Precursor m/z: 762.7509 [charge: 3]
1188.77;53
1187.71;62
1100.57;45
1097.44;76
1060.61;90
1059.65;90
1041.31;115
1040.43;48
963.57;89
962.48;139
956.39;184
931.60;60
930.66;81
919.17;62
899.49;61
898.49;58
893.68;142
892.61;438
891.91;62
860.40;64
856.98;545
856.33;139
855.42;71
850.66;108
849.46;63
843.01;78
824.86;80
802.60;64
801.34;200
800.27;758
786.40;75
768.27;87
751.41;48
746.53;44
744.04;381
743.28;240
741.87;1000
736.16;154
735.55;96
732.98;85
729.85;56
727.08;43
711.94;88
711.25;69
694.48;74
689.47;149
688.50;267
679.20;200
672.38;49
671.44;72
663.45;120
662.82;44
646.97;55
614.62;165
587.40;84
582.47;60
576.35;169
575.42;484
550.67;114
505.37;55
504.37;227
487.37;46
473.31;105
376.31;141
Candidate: (+229.16)-M(+15.99)NMNILHQEELIAQK(+229.16)
P(correct): 55%
Not ruled out: (+229.16)-MNM(+15.99)NILHQEELIAQK(+229.16) (40%)
These differ only in where the modification sits.
Species: Homo sapiens; Precursor neutral mass: 2285.231 Da
Interpreted peaks for the leading candidate: 376.31: y1 | 504.37: y2 | 575.42: y3 | 688.50: y4 | 930.66: y6 | 1059.65: y7 | 1187.71: y8 | 662.82: y9²⁺ | 898.49: y13²⁺ | 849.46: b5 | 962.48: b6 | 614.62: b8²⁺ | 679.20: b9²⁺ | 743.28: b10²⁺ | 800.27: b11²⁺ | 856.33: b12²⁺ | 891.91: b13²⁺ | 956.39: b14²⁺ | 487.37: y2-NH3 | 671.44: y4-NH3 | 473.31: b2-H2O | 505.37: y2+i | 576.35: y3+i | 689.47: y4+i | 931.60: y6+i | 963.57: b6+i | 1188.77: y8+i

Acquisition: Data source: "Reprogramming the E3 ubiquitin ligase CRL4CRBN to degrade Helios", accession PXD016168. Species sampled: Homo sapiens. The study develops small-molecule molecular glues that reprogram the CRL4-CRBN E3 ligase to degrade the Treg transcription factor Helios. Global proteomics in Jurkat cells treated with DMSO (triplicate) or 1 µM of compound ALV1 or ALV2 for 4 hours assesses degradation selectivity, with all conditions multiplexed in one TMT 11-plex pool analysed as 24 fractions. The sample: run type: fraction series; strain: Jurkat; material: cells; health: T-cell acute lymphoblastic leukemia cell line; time: 4 hours; tmt channels: vehicle (DMSO) x3, ALV1 1 µM, ALV2 1 µM; fraction: 9. For digestion, trypsin was used. Mass spectrometer: Orbitrap Fusion Lumos. Fragmentation method: CID. The fragment scans are low resolution (about ±0.5 m/z).